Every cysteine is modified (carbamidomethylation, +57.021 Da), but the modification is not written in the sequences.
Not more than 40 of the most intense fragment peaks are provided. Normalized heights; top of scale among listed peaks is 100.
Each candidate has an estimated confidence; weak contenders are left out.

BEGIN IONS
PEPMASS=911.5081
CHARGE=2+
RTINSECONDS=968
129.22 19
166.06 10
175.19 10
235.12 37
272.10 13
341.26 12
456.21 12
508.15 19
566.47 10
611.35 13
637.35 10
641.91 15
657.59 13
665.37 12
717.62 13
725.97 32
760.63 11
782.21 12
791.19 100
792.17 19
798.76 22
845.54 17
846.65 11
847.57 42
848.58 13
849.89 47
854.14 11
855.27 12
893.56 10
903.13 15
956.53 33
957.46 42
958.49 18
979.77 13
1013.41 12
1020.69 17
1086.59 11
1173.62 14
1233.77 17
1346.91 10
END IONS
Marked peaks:
mz,ion
129.22,y1-H2O
341.26,y3
456.21,y4
782.21,y15-H2O 2+
791.19,y15 2+
845.54,y8-NH3
846.65,y8-NH3 13C
855.27,y16 2+
1020.69,y10
1233.77,y12
1346.91,y13
Likeliest peptide: LKPHINVGTIGHVDHGK
Assignment confidence: 90%
Modifications: none
Elemental formula: C81H132N26O22
Calculated mass: 1821.0009 Da
Precursor error: +0.4 ppm
Intensity explained: 31%
Backbone bonds with an ion: 7 of 16
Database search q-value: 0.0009
Source protein: Elongation factor Tu (tuf, O31297)
Position in protein: 9-25
Observed mass: 1821.002 Da

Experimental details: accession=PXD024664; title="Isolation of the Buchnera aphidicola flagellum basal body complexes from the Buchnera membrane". Organism: Buchnera aphidicola str. APS (Acyrthosiphon pisum). Tests a procedure to isolate flagellum basal body complexes from the membrane of the aphid endosymbiont Buchnera aphidicola. Samples were taken at five successive purification steps (lysate, pH 10, first spin, third spin, final pellet) and analysed by proteomics to follow the enrichment of flagellum-related proteins. Recorded for this sample: strain: APS (symbiont of Acyrthosiphon pisum); material: Buchnera cells isolated from pea aphids; host: Acyrthosiphon pisum line LSR1, 4th instar. The sample was digested using trypsin. Acquisition was done on Orbitrap Fusion. Fragment m/z values are accurate only to about 0.5.